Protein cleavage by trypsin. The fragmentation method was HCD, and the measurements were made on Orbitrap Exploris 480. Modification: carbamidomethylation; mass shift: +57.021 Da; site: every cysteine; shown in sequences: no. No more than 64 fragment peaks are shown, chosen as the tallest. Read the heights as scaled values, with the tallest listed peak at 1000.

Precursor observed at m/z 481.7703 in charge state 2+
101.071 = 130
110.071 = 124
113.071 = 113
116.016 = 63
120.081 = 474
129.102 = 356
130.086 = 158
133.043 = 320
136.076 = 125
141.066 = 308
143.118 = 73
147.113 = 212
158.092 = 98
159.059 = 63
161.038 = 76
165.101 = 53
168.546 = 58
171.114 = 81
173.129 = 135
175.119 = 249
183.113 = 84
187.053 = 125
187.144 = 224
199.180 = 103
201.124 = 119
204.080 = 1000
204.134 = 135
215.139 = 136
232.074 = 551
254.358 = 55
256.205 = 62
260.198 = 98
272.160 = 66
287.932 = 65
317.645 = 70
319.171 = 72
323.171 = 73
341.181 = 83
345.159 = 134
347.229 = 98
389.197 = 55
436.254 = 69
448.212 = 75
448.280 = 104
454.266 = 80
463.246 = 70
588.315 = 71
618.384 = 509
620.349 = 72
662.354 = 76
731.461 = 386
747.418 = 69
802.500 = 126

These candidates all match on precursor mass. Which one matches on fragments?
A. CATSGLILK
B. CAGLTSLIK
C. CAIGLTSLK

Answer: C (CAIGLTSLK).

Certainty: 99%
Ion assignments:
147.113 → y1 +K
260.198 → y2 +L
347.229 → y3 +S
448.280 → y4 +T
618.384 → y6 +GL
731.461 → y7 +I
802.500 → y8 +A
232.074 → b2 +CA
345.159 → b3 +I
129.102 → y1-H2O
130.086 → y1-NH3
133.043 → a1
204.080 → a2
143.118 → int IG-CO
171.114 → int IG
173.129 → int SL-CO
183.113 → int SL-H2O
187.144 → int LT-CO
201.124 → int SL
215.139 → int LT
272.160 → int GLT